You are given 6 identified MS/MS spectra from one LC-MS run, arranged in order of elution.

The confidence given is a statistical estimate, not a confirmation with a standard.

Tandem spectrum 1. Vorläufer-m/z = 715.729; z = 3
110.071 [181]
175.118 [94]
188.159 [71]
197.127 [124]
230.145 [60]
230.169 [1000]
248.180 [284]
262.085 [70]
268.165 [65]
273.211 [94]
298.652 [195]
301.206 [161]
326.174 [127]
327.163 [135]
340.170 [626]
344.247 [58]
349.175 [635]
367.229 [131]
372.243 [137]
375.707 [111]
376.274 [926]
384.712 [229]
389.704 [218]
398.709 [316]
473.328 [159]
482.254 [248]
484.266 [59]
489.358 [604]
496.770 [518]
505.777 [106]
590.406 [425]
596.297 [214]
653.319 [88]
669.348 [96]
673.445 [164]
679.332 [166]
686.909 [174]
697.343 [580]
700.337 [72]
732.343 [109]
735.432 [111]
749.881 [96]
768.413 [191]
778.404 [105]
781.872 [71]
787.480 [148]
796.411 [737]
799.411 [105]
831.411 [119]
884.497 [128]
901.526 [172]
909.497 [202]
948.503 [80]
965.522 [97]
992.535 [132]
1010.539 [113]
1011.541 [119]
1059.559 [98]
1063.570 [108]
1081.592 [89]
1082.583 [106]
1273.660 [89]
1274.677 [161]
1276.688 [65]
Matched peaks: 376.27 (y1 +K[TMT6plex]); 489.36 (y2 +L); 590.41 (y3 +T); 965.52 (y6 +NNM[Oxidation]); 367.23 (b1 +[TMT6plex]-H); 482.25 (b2 +D); 596.30 (b3 +N); 298.65 (b3++); 697.34 (b4 +T); 349.18 (b4++); 796.41 (b5 +V); 398.71 (b5++); 909.50 (b6 +I); 1010.54 (b7 +T); 505.78 (b7++); 673.45 (y4-CH4SO); 787.48 (y5-CH4SO); 901.53 (y6-CH4SO); 948.50 (y6-NH3); 679.33 (b4-H2O); 340.17 (b4-H2O++); 389.70 (b5-H2O++); 992.54 (b7-H2O); 496.77 (b7-H2O++); 1063.57 (b8-H2O); 1276.69 (b10-H2O); 669.35 (a4); 768.41 (a5); 262.09 (NM[Oxidation] internal); 110.07 (imm H); 230.17 (cleaved tag); 1011.54 (b7 isotope)
Possible sequences: {"[TMT6plex]-HDNTVITAVNNM[Oxidation]TLK[TMT6plex]": 0.99}
Molecular formula: C86[13C]8H159N23[15N]2O29S
Explained intensity: 72%
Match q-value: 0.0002
Precursor neutral mass: 2144.165 Da

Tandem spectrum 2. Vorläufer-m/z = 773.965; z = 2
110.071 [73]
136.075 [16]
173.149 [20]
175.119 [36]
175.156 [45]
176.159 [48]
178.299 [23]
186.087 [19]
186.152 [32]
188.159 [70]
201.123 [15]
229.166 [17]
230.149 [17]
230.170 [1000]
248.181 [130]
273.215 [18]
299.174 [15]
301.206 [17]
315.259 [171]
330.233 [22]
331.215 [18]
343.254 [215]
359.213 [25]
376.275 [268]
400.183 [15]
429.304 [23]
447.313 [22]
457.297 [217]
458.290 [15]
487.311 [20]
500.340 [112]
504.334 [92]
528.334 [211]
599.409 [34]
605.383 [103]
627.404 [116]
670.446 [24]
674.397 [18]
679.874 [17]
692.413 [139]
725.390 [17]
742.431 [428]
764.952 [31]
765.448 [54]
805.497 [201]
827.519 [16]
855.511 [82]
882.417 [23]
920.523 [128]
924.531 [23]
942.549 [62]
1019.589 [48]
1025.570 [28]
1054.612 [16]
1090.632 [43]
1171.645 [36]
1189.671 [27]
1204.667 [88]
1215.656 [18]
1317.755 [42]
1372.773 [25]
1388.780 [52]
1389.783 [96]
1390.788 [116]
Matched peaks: 376.28 (y1 +K[TMT6plex]); 504.33 (y2 +Q); 605.38 (y3 +T); 692.41 (y4 +S); 805.50 (y5 +L); 920.52 (y6 +D); 1019.59 (y7 +V); 1090.63 (y8 +A); 1204.67 (y9 +N); 343.25 (b1 +[TMT6plex]-L); 457.30 (b2 +N); 528.33 (b3 +A); 627.40 (b4 +V); 742.43 (b5 +D); 855.51 (b6 +L); 942.55 (b7 +S); 1171.65 (b9 +TQ); 487.31 (y2-NH3); 674.40 (y4-H2O); 924.53 (b7-H2O); 315.26 (a1); 429.30 (a2); 500.34 (a3); 599.41 (a4); 827.52 (a6); 764.95 (p-H2O++); 765.45 (p-NH3++); 186.09 (NA internal); 201.12 (LS internal); 400.18 (NAVD internal); 230.17 (cleaved tag)
Possible sequences: {"[TMT6plex]-LNAVDLSTQK[TMT6plex]": 0.99}
Molecular formula: C62[13C]8H121N15[15N]2O21
Explained intensity: 77%
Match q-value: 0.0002
Precursor neutral mass: 1545.915 Da

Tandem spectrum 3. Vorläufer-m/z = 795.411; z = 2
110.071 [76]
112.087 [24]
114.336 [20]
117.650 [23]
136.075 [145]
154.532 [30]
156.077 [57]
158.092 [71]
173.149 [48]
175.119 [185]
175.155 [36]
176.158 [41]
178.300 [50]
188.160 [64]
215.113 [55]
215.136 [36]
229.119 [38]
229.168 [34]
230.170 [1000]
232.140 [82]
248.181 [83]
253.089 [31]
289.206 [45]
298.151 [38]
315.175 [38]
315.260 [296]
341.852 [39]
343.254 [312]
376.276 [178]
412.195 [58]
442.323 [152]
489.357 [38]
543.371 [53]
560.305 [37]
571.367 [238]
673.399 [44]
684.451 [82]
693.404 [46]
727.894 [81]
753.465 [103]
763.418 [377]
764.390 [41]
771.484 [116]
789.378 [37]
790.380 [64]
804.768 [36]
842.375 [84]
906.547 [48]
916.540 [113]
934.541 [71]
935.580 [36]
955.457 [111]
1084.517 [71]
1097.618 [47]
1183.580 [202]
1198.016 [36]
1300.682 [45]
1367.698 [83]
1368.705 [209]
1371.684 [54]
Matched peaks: 175.12 (y1 +R); 232.14 (y2 +G); 343.25 (b1 +[TMT6plex]-I); 442.32 (b2 +V); 571.37 (b3 +E); 684.45 (b4 +I); 771.48 (b5 +S); 934.54 (b6 +Y); 1097.62 (b7 +Y); 158.09 (y1-NH3); 215.11 (y2-NH3); 842.38 (y7-CH4SO); 1183.58 (y10-CH4SO); 753.47 (b5-H2O); 916.54 (b6-H2O); 315.26 (a1); 543.37 (a3); 906.55 (a6); 763.42 (p-CH4SO++); 112.09 (imm R-NH3); 136.08 (imm Y); 230.17 (cleaved tag)
Possible sequences: {"[TMT6plex]-IVEISYYNM[Oxidation]GR": 0.99}
Molecular formula: C68[13C]4H113N16[15N]O21S
Explained intensity: 64%
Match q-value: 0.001
Precursor neutral mass: 1588.807 Da

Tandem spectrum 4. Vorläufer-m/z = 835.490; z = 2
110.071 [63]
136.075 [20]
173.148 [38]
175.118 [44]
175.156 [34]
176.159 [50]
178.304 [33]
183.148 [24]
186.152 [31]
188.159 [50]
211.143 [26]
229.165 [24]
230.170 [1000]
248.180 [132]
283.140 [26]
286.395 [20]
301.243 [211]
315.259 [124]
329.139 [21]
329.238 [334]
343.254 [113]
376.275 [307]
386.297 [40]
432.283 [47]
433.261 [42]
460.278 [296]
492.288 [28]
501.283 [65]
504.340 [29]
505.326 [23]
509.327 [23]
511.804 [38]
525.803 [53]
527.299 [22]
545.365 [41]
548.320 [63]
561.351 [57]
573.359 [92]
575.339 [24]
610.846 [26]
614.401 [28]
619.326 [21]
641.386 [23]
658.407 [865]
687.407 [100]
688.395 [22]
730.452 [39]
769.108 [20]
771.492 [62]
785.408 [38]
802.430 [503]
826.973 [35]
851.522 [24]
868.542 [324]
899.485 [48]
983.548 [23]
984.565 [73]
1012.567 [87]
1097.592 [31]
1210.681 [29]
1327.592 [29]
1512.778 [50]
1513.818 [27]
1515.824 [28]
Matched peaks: 376.28 (y1 +K[TMT6plex]); 561.35 (y3 +GQ); 658.41 (y4 +P); 771.49 (y5 +L); 868.54 (y6 +P); 492.29 (y7++ +D); 329.24 (b1 +[TMT6plex]-V); 460.28 (b2 +M); 573.36 (b3 +L); 687.41 (b4 +N); 802.43 (b5 +D); 899.49 (b6 +P); 1012.57 (b7 +L); 641.39 (y4-NH3); 851.52 (y6-NH3); 785.41 (b5-NH3); 301.24 (a1); 432.28 (a2); 545.37 (a3); 984.57 (a7); 826.97 (p-NH3++); 183.15 (PL-CO internal); 211.14 (PL internal); 283.14 (PGQ internal); 230.17 (cleaved tag)
Possible sequences: {"[TMT6plex]-VMLNDPLPGQK[TMT6plex]": 0.99}
Molecular formula: C69[13C]8H130N16[15N]2O20S
Explained intensity: 75%
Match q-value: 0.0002
Precursor neutral mass: 1668.965 Da

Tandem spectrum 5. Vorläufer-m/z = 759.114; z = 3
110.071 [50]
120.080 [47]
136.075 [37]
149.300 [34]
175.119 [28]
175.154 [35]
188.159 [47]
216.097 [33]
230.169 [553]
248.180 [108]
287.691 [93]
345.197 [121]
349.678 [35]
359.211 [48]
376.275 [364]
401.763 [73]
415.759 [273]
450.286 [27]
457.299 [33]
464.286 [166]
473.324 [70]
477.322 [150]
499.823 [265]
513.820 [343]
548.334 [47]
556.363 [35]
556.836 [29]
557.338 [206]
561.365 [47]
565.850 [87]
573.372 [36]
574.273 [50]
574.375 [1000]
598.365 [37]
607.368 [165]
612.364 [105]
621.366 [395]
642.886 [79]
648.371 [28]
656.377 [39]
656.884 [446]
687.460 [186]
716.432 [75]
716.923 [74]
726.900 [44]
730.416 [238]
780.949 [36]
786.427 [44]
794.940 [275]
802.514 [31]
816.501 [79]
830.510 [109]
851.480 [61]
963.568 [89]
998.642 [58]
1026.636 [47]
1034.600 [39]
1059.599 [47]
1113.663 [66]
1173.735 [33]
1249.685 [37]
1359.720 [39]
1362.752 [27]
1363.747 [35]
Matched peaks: 376.28 (y1 +K[TMT6plex]); 477.32 (y2 +T); 574.38 (y3 +P); 287.69 (y3++); 687.46 (y4 +L); 816.50 (y5 +E); 963.57 (y6 +F); 1034.60 (y7 +A); 1249.69 (y9 +SQ); 359.21 (b1 +[TMT6plex]-E); 830.51 (b3 +K[TMT6plex]N); 415.76 (b3++); 464.29 (b4++ +P); 1026.64 (b5 +V); 513.82 (b5++); 1113.66 (b6 +S); 557.34 (b6++); 621.37 (b7++ +Q); 656.88 (b8++ +A); 730.42 (b9++ +F); 794.94 (b10++ +E); 851.48 (b11++ +L); 556.36 (y3-H2O); 548.33 (b6-H2O++); 612.36 (b7-H2O++); 648.37 (b8-NH3++); 786.43 (b10-NH3++); 802.51 (a3); 998.64 (a5); 216.10 (SQ internal); 120.08 (imm F); 230.17 (cleaved tag)
Possible sequences: {"[TMT6plex]-EK[TMT6plex]NPVSQAFELPTK[TMT6plex]": 0.99}
Molecular formula: C95[13C]12H174N21[15N]3O29
Explained intensity: 75%
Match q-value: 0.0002
Precursor neutral mass: 2274.320 Da

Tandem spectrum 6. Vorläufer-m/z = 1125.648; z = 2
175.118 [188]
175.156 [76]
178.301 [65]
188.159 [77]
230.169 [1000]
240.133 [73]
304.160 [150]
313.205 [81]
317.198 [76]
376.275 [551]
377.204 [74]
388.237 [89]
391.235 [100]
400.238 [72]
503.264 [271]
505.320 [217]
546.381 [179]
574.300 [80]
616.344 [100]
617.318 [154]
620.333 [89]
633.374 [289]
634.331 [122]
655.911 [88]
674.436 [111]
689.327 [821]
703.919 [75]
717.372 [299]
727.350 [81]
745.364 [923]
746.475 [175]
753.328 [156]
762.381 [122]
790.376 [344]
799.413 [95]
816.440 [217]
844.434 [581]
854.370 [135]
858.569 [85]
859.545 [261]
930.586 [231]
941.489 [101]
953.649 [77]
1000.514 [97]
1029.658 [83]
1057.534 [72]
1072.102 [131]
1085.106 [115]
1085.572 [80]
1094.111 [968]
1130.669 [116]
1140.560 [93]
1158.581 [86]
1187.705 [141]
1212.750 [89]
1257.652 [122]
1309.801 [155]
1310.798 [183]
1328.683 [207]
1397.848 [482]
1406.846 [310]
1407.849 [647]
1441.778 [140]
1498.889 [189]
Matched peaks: 376.28 (y1 +K[TMT6plex]); 546.38 (y3 +GI); 674.44 (y4 +Q); 858.57 (y6 +AL); 1212.75 (y10); 1309.80 (y11 +P); 1406.85 (y12 +P); 703.92 (y12++); 317.20 (b1 +[TMT6plex]-S); 388.24 (b2 +A); 503.26 (b3 +D); 617.32 (b4 +N); 745.36 (b5 +Q); 844.43 (b6 +V); 941.49 (b7 +P); 727.35 (b5-H2O); 717.37 (a5); 816.44 (a6); 391.24 (VPPP internal); 230.17 (cleaved tag); 1310.80 (y11 isotope)
Possible sequences: {"[TMT6plex]-SADNQVPPPVSAALQGIK[TMT6plex]": 0.99}
Molecular formula: C94[13C]8H170N24[15N]2O30
Explained intensity: 41%
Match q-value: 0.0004
Precursor neutral mass: 2249.281 Da

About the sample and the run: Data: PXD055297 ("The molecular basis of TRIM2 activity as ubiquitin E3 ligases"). Species listed for the study: Homo sapiens and Mus musculus. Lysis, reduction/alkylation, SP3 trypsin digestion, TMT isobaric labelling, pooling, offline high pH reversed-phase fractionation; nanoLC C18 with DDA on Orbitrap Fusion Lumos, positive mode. Recorded for this sample: method: TMT isobaric labelling, high pH reversed-phase fractionation, nanoLC-MS/MS DDA; fraction: fraction 3. Peptides were generated by digestion with trypsin. Fragmented by HCD.